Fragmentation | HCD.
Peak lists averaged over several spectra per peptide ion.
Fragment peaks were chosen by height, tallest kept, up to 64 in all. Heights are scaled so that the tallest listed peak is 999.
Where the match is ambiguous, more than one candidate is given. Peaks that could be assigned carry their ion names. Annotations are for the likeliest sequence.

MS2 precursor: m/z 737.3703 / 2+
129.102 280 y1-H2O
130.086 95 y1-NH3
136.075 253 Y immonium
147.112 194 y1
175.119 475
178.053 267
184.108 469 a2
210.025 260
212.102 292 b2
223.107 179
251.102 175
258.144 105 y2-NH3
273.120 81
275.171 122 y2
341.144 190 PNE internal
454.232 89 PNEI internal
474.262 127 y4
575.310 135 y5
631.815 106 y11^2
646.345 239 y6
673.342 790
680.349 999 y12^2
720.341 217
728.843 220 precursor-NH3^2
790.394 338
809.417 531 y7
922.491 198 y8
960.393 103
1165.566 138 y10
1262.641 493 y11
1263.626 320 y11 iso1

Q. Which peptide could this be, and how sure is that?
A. NPPNEIYATAQQK
How sure: very high

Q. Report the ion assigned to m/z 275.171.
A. Peak at m/z 275.171, assigned y2: the last 2 residues (QK), charge 1+.

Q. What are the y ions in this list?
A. y1, y2, y4, y5, y6, y7, y8, y10, y11 and y12.